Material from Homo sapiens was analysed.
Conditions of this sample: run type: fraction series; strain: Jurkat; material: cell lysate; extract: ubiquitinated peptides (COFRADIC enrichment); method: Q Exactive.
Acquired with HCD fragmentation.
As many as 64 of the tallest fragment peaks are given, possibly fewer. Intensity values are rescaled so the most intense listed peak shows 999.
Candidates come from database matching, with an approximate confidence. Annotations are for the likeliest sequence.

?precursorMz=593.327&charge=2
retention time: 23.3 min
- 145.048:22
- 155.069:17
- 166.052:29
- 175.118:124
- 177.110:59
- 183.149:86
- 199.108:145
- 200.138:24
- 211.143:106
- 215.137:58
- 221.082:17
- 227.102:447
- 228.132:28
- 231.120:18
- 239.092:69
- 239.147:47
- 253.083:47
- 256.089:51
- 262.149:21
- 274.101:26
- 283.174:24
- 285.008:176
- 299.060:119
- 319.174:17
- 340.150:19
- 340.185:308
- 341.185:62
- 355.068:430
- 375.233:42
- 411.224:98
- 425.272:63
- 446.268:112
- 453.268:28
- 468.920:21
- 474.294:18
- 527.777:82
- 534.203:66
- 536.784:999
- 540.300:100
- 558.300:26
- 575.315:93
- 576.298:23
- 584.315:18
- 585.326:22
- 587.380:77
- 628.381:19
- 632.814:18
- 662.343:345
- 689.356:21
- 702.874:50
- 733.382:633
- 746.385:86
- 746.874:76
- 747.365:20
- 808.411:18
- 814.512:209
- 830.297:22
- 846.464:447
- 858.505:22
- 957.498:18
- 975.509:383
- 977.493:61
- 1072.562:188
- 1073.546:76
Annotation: 175.118 is y1, 183.149 is a2, 199.108 is internal-PE-CO, 211.143 is b2, 227.102 is internal-PE, 262.149 is y2, 340.185 is b3, 375.233 is y3, 411.224 is internal-PEIA, 425.272 is a4, 446.268 is y4, 453.268 is b4, 527.777 is y10-H2O 2+, 536.784 is y10 2+, 575.315 is y5, 584.315 is p-H2O 2+, 662.343 is y6, 733.382 is y7, 846.464 is y8, 957.498 is y9-H2O, 975.509 is y9, 1072.562 is y10
Match: IPEIASEALSR
Est. probability: 0.99
Source protein: Enhancer of mRNA-decapping protein 4 (EDC4, Q6P2E9) | Residues: 744-754 | Precursor neutral mass: 1184.639 Da